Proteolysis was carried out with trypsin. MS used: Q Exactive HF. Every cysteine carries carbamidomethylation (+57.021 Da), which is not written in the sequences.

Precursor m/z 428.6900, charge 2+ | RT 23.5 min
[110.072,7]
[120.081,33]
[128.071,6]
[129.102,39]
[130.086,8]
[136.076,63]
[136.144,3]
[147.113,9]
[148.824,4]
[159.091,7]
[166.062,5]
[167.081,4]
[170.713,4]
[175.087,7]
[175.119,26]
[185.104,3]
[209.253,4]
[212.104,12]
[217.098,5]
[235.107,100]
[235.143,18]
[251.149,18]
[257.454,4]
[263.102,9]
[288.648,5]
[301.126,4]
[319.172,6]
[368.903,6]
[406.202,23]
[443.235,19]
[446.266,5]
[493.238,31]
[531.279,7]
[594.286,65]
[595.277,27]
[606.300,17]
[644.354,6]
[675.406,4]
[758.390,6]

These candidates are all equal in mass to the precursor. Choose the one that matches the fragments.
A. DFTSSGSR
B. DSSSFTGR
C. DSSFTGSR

Option A. b and y ions that find a matching peak: 6 for A, 1 for B and 2 for C.

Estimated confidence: confident, 99%
Ion assignments: imm. F (120.081), y1 (175.119), a2 (235.107), b2 (263.102), y3 (319.172), y4 (406.202), y5 (493.238), y6 (594.286)